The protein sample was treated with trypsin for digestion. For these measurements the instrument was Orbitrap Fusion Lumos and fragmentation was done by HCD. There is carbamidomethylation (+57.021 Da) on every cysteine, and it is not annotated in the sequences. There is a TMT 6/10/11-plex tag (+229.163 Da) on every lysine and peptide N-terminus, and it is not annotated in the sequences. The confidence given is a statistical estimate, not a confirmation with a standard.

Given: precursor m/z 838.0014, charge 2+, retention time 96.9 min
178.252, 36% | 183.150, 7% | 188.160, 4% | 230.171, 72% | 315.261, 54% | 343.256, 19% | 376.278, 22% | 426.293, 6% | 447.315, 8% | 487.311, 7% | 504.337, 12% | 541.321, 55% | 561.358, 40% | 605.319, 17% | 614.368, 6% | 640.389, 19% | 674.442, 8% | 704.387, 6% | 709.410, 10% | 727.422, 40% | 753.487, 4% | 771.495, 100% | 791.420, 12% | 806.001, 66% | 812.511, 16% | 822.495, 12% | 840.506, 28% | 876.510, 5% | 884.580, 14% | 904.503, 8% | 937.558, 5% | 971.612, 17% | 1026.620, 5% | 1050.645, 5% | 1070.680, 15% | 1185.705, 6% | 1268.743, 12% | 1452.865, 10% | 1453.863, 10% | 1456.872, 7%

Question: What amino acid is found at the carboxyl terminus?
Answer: That is lysine (K).

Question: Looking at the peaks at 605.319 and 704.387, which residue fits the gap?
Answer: The residue mass of valine (V) is 99.068, which matches the gap of 99.068.

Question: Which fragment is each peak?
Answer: whole tag (230.171) | a1 (315.261) | b1 (343.256) | y1 (376.278) | b2-CH4SO (426.293) | y2 (447.315) | y3-NH3 (487.311) | y3 (504.337) | b3-CH4SO (541.321) | y4 (561.358) | b3 (605.319) | b4-CH4SO (640.389) | y5 (674.442) | b4 (704.387) | b5-CH4SO (727.422) | y6 (771.495) | b5 (791.420) | parent-CH4SO(2+) (806.001) | b6-CH4SO (840.506) | a6 (876.510) | y7 (884.580) | b6 (904.503) | b7-CH4SO (937.558) | y8 (971.612) | b8-CH4SO (1050.645) | y9 (1070.680) | y10 (1185.705) | y11-CH4SO (1268.743)

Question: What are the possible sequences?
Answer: IM(+15.99)DVSLPIGGAK
Confidence in the match: near certain, 99%

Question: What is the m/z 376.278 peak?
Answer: m/z 376.278 is y1: the last residue (K), charge 1+.